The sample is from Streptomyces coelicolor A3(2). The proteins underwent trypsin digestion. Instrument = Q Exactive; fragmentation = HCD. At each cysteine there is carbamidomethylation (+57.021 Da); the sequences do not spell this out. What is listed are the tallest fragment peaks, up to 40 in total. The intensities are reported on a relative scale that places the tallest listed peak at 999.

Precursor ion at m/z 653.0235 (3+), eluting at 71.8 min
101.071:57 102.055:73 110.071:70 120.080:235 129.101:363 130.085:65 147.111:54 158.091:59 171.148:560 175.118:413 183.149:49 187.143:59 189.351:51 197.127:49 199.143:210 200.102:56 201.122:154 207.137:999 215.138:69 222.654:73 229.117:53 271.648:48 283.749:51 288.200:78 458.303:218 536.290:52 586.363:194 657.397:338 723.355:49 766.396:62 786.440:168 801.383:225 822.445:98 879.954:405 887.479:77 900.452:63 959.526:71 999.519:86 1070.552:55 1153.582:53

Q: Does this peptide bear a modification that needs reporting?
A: Nope.

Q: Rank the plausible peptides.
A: VVDLIRGMDATEAQAVLR (prob. 90%)

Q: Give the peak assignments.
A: a2 (171.148); y1 (175.118); y16++ (879.954); y6 (657.397); y4 (458.303); b2 (199.143); y5 (586.363); y7 (786.440); internal-DL-CO (201.122); y15++ (822.445); b9 (999.519); y2 (288.200); y8 (887.479); immonium E (102.055); y1-NH3 (158.091); immonium Q (101.071); internal-AQ (200.102); b10 (1070.552); b11-H2O (1153.582); internal-DL (229.117)

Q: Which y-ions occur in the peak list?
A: y1, y2, y4, y5, y6, y7, y8, y15 and y16.

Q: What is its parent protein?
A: Large ribosomal subunit protein uL22 (rplV, Q9L0D5), residues 20 to 37.